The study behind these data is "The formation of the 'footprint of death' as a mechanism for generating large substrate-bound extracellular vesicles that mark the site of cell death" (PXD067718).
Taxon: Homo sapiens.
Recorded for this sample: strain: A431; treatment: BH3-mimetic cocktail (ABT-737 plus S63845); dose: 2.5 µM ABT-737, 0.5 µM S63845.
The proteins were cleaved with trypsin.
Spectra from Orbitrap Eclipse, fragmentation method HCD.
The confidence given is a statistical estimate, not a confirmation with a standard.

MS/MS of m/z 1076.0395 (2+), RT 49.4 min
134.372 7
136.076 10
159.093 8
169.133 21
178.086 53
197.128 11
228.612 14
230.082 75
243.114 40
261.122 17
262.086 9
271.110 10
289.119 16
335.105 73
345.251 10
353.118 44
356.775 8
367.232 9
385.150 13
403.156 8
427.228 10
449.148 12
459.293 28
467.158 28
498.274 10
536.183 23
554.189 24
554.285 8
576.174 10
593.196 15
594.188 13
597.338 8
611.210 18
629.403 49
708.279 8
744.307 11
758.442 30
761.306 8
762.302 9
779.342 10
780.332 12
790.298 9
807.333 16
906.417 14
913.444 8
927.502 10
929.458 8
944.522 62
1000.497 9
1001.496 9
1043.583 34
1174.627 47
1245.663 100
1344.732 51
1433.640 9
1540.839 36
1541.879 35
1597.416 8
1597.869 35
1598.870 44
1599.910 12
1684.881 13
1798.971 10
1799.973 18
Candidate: [Acetyl]-YM[Oxidation]NSGPVVAMVWEGLNVVK [moderate]
Fragment ions:
- 1245.663: y11
- 335.105: b2-H2O
- 944.522: y8
- 178.086: a1
- 1344.732: y12
- 629.403: y6
- 1174.627: y10
- 353.118: b2
- 1598.870: y15 isotope
- 1540.839: y14
- 1597.869: y15
- 1043.583: y9
- 758.442: y7
- 467.158: b3
- 459.293: y4
- 554.189: b4
- 536.183: b4-H2O
- 169.133: int. PV-CO
- 1799.973: y17 isotope
- 611.210: b5
- 807.333: b7
- 289.119: b2-CH4SO
- 593.196: b5-H2O
- 906.417: b8
- 594.188: b5-NH3
- 1684.881: y16
- 449.148: b3-H2O
- 197.128: int. PV
- 779.342: a7
- 345.251: y3
- 927.502: y8-NH3
- 136.076: immonium Y
- 1798.971: y17
- 498.274: int. PVVAM
- 367.232: int. PVVA
- 262.086: int. M[Oxidation]N
- 790.298: b7-NH3
- 913.444: b9-CH4SO
- 597.338: int. PVVAMV
- 708.279: b6
- 159.093: immonium W